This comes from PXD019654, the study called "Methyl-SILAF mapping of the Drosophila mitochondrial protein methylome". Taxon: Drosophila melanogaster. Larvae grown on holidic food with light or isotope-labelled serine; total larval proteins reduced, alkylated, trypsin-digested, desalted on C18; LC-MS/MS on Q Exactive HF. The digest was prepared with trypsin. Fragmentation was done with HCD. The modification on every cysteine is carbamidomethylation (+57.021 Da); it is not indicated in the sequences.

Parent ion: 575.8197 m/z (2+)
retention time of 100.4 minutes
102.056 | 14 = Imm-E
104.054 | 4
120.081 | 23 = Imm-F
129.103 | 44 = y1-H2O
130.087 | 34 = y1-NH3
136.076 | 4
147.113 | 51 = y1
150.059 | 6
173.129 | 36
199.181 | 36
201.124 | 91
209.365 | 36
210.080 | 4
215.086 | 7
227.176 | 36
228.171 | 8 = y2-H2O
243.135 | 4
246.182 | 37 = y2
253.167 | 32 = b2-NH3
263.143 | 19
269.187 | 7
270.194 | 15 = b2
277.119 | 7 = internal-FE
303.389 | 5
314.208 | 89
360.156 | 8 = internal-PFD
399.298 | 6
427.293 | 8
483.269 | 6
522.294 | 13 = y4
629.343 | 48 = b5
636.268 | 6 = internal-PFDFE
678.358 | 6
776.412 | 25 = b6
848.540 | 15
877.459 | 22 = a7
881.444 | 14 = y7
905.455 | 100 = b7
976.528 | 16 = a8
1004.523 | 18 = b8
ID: LRPFDFEVK (high)
Mods: none
Calculated mass: 1149.6182 Da
Cleavages seen: 5 of 8
Protein: Sphingosine-1-phosphate lyase (Sply, Q9V7Y2)
Position in protein: 323-331
Observed mass: 1149.625 Da
Residues whose order the peaks leave open: L1-R2, P3-D5